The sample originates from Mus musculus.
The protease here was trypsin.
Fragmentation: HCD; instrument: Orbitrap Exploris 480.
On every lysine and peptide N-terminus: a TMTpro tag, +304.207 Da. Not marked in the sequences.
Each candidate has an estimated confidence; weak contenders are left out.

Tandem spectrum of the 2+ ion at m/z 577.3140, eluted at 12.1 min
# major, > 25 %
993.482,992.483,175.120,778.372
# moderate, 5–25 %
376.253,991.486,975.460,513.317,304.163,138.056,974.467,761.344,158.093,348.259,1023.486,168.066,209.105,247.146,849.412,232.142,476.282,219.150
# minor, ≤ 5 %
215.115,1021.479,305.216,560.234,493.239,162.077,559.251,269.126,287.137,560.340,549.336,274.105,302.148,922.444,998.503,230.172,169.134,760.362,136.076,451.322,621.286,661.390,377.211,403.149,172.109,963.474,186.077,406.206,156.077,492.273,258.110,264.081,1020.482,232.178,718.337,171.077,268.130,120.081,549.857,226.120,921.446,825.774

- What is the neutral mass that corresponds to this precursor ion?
  Using (m/z − 1.00728) × 2, the mass is 1152.613 Da.

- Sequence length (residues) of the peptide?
  Its length is 9 residues.

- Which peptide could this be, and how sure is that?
  APSTSSSGR, probability 99%

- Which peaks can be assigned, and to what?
  y_1-NH3 158.093
y_1 175.120
y_2-NH3 215.115
y_2 232.142
y_3-NH3 302.148
tag ion 305.216
a_1 348.259
b_1 376.253
y_4 406.206
y_5 493.239
b_3 560.340
b_4 661.390
y_8-H2O 760.362
y_8-NH3 761.344
y_8 778.372

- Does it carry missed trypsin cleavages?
  Zero.